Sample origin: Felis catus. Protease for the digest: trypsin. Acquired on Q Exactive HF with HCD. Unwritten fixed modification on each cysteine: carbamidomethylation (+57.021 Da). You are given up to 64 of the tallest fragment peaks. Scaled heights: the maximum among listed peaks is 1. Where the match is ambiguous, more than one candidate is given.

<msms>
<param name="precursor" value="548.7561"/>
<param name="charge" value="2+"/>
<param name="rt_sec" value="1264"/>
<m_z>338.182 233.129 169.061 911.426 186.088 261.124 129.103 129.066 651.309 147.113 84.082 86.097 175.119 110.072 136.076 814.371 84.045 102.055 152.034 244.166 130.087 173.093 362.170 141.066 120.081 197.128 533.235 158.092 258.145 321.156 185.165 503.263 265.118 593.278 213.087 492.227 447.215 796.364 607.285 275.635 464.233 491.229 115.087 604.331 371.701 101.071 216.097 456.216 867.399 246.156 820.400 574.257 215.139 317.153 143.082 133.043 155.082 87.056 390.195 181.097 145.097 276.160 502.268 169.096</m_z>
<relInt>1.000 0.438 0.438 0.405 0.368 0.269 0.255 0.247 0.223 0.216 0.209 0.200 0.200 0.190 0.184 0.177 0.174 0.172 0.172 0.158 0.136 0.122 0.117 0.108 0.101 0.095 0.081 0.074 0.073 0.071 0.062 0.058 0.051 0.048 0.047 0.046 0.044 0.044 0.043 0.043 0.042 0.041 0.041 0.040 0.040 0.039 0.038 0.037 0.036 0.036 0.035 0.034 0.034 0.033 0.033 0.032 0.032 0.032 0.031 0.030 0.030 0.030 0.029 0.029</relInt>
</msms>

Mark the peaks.
175.119 (y(1) +R), 338.182 (y(2) +Y), 275.635 (y(4)²⁺ +PD), 651.309 (y(5) +T), 814.371 (y(6) +Y), 911.426 (y(7) +P), 456.216 (y(7)²⁺), 186.088 (b(2) +GQ), 321.156 (y(2)-NH3), 533.235 (y(4)-NH3), 317.153 (y(5)-H2O²⁺), 796.364 (y(6)-H2O), 447.215 (y(7)-H2O²⁺), 169.061 (b(2)-NH3), 158.092 (a(2)), 213.087 (internal-PD), 233.129 (internal-PY-CO), 261.124 (internal-PY), 265.118 (internal-YT), 362.170 (internal-PYT), 84.045 (imm(Q-NH3)), 101.071 (imm(Q)), 136.076 (imm(Y))

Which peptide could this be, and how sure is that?
#1 GQPYTPDYR - 99%

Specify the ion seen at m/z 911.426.
What appears at m/z 911.426 is y(7), namely the last 7 residues (PYTPDYR), charge 1+.

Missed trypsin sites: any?
It has none.

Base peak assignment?
What appears at m/z 338.182 is y(2), namely the last 2 residues (YR), charge 1+.

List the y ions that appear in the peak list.
y1, y2, y4, y5, y6 and y7.